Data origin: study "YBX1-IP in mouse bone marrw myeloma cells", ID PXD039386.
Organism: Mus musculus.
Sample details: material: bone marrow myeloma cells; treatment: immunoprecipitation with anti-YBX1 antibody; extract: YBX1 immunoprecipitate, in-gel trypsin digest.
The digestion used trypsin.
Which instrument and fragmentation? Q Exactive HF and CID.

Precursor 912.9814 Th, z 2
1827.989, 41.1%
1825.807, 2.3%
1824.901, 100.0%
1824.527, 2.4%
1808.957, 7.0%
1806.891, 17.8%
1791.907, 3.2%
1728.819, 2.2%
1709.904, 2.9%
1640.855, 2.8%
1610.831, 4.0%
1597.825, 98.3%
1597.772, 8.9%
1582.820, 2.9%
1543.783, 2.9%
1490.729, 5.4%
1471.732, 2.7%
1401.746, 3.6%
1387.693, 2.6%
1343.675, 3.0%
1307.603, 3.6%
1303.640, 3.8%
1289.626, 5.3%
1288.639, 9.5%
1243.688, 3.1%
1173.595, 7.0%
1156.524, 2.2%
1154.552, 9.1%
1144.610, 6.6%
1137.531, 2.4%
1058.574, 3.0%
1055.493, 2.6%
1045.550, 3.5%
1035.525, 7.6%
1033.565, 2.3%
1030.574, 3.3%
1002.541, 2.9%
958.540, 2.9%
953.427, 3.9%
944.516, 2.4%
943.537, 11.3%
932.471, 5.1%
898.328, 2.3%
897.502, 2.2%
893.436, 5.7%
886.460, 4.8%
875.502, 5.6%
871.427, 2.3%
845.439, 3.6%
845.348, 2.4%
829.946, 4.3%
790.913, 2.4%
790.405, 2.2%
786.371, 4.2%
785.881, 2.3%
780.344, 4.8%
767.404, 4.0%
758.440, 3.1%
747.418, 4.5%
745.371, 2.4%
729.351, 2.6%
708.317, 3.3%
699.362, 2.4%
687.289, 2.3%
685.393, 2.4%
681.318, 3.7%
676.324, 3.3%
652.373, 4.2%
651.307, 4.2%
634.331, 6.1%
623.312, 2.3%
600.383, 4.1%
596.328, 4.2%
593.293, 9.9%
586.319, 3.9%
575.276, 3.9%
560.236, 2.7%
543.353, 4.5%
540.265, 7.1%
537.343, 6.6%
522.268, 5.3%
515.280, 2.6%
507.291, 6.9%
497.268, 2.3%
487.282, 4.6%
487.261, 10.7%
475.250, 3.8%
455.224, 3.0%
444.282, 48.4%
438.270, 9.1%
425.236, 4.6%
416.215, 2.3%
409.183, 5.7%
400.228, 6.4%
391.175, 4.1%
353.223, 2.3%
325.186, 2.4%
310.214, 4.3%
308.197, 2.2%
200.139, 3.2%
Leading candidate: [Carbamidomethyl]-GLPLVDDGGWNTVPISK (confidence 75%)
Observed mass: 1823.948 Da
Labelled peaks: 200.139 [a2]; 310.214 [internal PLV]; 325.186 [b3]; 438.270 [b4]; 444.282 [y4]; 537.343 [b5]; 540.265 [internal PLVDD]; 543.353 [y5]; 652.373 [b6]; 758.440 [y7]; 767.404 [b7]; 790.405 [y15-H2O 2+]; 790.913 [y15-NH3 2+]; 944.516 [y8]; 1058.574 [y10]; 1173.595 [y11]; 1288.639 [y12]; 1387.693 [y13]; 1597.825 [y15]